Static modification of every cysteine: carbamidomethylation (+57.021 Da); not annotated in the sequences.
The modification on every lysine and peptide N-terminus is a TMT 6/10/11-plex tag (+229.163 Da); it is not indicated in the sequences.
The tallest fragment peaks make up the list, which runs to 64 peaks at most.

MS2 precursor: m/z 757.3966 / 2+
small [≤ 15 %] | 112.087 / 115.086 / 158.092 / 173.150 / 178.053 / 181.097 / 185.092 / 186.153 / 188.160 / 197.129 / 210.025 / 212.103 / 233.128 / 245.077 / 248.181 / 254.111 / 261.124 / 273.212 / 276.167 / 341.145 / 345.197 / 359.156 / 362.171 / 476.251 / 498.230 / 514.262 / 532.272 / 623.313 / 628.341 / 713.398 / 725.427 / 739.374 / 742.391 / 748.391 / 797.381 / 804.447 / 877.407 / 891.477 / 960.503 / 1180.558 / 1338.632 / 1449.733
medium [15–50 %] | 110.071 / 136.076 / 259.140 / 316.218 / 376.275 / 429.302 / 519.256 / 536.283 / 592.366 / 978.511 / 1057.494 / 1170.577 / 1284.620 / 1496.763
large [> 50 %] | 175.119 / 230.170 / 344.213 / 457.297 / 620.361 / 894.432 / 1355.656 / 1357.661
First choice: NLYPSSSPYTR (confidence 0.99)
Modifications: only the fixed ones
Formula: C65[13C]4H105N16[15N]O21
Calculated monoisotopic mass: 1512.7775 Da
Mass error: +0.7 ppm
Matched intensity: 67%
Bonds covered: 9 of 10
Protein match: Protein SGT1 homolog (SUGT1, Q9Y2Z0)
Protein positions: 275-285
Taxon: Homo sapiens
Precursor neutral mass: 1512.779 Da
Order not shown by the fragments: P8-Y9
Labelled peaks: 112.09 is imm R-NH3, 136.08 is imm Y, 158.09 is y(1)-NH3, 175.12 is y(1), 185.09 is int. PS, 230.17 is cleaved tag, 233.13 is int. YP-CO, 259.14 is y(2)-NH3, 261.12 is int. YP, 276.17 is y(2), 316.22 is a(1), 344.21 is b(1), 359.16 is int. PSSS, 362.17 is int. PYT, 429.30 is a(2), 457.30 is b(2), 519.26 is y(4)-NH3, 536.28 is y(4), 592.37 is a(3), 620.36 is b(3), 623.31 is y(5), 748.39 is prec-H2O++, 797.38 is y(7), 804.45 is b(5), 877.41 is y(8)-NH3, 891.48 is b(6), 894.43 is y(8), 960.50 is b(7)-H2O, 978.51 is b(7), 1057.49 is y(9), 1170.58 is y(10)

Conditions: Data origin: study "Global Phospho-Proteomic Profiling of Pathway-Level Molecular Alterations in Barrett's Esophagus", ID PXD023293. Source species: Homo sapiens. Experimental condition: material: esophageal biopsy; multiplexed: Barrett's esophagus, paired adjacent normal and non-Barrett's control biopsies. Cleavage enzyme: trypsin. For these measurements the instrument was Q Exactive HF-X. Processing: isotope clusters collapsed and converted to charge 1; other peaks left as measured.